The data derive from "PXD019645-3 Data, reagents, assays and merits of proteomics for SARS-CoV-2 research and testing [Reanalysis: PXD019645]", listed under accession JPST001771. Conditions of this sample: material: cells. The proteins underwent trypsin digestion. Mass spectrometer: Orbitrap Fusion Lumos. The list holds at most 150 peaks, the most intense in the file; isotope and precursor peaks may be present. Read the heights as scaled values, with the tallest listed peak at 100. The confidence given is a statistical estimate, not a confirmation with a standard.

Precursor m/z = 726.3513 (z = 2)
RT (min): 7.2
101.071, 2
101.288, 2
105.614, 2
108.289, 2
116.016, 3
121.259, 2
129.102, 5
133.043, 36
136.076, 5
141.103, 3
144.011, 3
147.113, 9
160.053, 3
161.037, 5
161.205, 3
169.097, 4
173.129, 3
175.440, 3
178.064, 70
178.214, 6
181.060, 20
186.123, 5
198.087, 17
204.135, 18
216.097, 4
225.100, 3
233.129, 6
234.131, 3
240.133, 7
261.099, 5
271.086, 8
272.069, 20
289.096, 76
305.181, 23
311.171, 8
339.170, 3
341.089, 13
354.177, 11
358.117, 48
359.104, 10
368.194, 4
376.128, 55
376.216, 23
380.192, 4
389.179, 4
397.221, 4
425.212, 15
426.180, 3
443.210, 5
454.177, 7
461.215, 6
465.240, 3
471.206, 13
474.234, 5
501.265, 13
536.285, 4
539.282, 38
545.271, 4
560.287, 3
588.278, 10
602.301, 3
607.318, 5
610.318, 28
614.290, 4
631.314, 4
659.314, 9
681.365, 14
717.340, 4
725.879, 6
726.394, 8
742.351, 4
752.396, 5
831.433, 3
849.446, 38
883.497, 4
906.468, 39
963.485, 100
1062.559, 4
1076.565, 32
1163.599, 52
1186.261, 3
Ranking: {"C[Carbamidomethyl]QSLGGPAAAYATGK": "99%"}
Mods: carbamidomethylation on C1
Formula: C61H98N18O21S
Theoretical neutral mass: 1450.6875 Da
Mass error: +0.4 ppm
Intensity explained: 70%
Bonds covered: 12 of 14
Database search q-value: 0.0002
Observed mass: 1450.688 Da
Order taken from the database: C1-Q2
Labelled peaks: 101.071 immonium Q, 129.102 y1-H2O, 133.043 a1, 136.076 immonium Y, 141.103 internal PA-CO, 147.113 y1, 169.097 internal PA, 186.123 y2-H2O, 198.087 internal QS-H2O, 204.135 y2, 216.097 internal QS, 240.133 internal PAA, 261.099 a2, 271.086 b2-H2O, 272.069 b2-NH3, 289.096 b2, 305.181 y3, 311.171 internal PAAA, 358.117 b3-H2O, 359.104 b3-NH3, 376.128 b3, 376.216 y4, 471.206 b4-H2O, 474.234 internal PAAAY, 539.282 y5, 545.271 internal PAAAYA, 610.318 y6, 717.340 precursor-H2O++, 752.396 y8, 831.433 y9-H2O, 849.446 y9, 906.468 y10, 963.485 y11, 1076.565 y12, 1163.599 y13